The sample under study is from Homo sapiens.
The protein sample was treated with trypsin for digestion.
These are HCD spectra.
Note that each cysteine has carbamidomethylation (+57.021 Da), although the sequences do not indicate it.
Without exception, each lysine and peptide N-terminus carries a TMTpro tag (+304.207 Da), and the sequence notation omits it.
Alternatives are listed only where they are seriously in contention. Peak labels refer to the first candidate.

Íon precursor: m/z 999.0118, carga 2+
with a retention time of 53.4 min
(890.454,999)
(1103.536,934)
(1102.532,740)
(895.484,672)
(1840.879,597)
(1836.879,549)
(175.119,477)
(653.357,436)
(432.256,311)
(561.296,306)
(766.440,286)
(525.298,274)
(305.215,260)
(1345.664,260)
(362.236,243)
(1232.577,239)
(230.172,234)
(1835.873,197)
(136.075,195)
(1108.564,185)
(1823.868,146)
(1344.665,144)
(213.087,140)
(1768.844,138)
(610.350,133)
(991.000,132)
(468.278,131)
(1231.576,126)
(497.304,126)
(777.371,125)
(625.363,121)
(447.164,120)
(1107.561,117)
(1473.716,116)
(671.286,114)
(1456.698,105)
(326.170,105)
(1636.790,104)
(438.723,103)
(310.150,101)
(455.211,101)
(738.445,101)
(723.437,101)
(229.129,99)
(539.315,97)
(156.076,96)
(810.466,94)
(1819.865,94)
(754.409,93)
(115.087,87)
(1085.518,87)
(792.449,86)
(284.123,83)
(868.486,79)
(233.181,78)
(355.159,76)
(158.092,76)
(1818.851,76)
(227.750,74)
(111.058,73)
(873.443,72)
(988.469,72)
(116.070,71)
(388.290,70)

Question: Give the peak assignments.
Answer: Y immonium (136.075); y1-NH3 (158.092); y1 (175.119); internal-PD (213.087); y2-NH3 (229.129); tag ion (305.215); internal-PDL (326.170); b1 (362.236); y4 (432.256); internal-LEPD (455.211); a2 (497.304); b2 (525.298); y5 (561.296); a3 (625.363); b3 (653.357); internal-PDLSEE (671.286); a4 (738.445); b4 (766.440); y7 (777.371); y8 (890.454); b5 (895.484); y10-NH3 (1085.518); y10 (1102.532); y10 iso1 (1103.536); b7 (1107.561); y11 (1231.576); y12 (1344.665)

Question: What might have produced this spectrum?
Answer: GYQLEPDLSEEVSAR
Conf.: confident, 99%

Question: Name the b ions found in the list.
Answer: b1, b2, b3, b4, b5 and b7.

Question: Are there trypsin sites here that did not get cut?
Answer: No site was missed.

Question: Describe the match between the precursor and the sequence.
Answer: That is an error of +0.8 ppm, since the calculated m/z is 999.0110.

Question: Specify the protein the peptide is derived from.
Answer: Sentrin-specific protease 2 (SENP2, Q9HC62), residues 314 to 328.